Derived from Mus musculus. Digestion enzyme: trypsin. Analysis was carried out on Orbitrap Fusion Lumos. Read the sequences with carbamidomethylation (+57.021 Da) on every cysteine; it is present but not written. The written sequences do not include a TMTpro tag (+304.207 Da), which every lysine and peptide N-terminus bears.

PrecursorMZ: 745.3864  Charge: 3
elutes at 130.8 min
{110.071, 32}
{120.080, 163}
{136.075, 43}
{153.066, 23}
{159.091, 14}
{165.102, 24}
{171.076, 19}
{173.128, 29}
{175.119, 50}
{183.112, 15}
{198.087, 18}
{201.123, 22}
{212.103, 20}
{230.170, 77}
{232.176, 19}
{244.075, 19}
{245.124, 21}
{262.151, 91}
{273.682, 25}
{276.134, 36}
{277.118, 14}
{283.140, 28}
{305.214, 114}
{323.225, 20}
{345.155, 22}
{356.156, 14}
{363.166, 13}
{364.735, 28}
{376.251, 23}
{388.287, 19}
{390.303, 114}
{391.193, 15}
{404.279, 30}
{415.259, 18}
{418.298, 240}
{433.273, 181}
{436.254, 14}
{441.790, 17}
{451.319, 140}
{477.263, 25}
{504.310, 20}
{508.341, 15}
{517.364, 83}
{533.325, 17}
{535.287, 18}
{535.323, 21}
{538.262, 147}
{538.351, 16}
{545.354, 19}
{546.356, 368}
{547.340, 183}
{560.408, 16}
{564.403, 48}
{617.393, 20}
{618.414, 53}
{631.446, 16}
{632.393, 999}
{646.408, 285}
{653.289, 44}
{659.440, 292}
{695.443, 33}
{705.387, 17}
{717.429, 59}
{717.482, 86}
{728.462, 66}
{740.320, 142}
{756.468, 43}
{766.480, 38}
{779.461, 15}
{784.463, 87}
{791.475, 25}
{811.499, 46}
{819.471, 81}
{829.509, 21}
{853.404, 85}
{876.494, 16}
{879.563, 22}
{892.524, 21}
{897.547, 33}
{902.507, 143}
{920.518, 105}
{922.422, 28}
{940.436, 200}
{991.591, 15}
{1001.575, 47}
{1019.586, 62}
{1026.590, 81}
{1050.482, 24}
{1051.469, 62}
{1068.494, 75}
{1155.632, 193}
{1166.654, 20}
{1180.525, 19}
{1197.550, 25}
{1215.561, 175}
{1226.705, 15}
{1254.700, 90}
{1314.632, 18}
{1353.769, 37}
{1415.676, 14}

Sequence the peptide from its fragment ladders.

The uncharged mass of the precursor at m/z 745.3864 (3+) is 2233.137 Da.

y ions, from the C-terminus, starting at water plus a proton (19.018):
y1 175.119: +156.101 = R
y2 262.151: +87.032 = S
y3 391.193: +129.042 = E
y4 538.262: +147.069 = F
y5 653.289: +115.027 = D
y6 740.320: +87.031 = S
y7 853.404: +113.084 = L/I
y8 940.436: +87.032 = S
y9 1068.494: +128.058 = Q
y10 1215.561: +147.067 = F
y11 1314.632: +99.071 = V
y12 1415.676: +101.044 = T
Subtracting the last y ion from MH+: 818.47 = an open gap

b series | from N-terminus | start H+ (1.007):
b1 433.273: +432.266 = Q with the terminal +304.21
b2 546.356: +113.083 = L/I
b3 659.440: +113.084 = L/I
b4 819.471: +160.031 = C(+57.02)
b5 920.518: +101.047 = T
b6 1019.586: +99.068 = V
b7 1166.654: +147.068 = F

The matching sequence is QLLCTVFQSLSDFESR, which has a calculated mass of 2233.137 Da. Note that the steps do not separate L from I.

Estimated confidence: 0.99
Peaks accounted for: 175.119 y1, 262.151 y2, 391.193 y3, 538.262 y4, 653.289 y5, 740.320 y6, 853.404 y7, 940.436 y8, 1068.494 y9, 1215.561 y10, 1314.632 y11, 1415.676 y12, 433.273 b1, 546.356 b2, 659.440 b3, 819.471 b4, 920.518 b5, 1019.586 b6, 1166.654 b7, 245.124 y2-NH3, 922.422 y8-H2O, 1050.482 y9-H2O, 1051.469 y9-NH3, 1197.550 y10-H2O, 902.507 b5-H2O, 1001.575 b6-H2O, 631.446 a3, 791.475 a4, 892.524 a5, 991.591 a6, 345.155 internal FQS-H2O, 363.166 internal FQS, 120.080 imm. F, 305.214 whole tag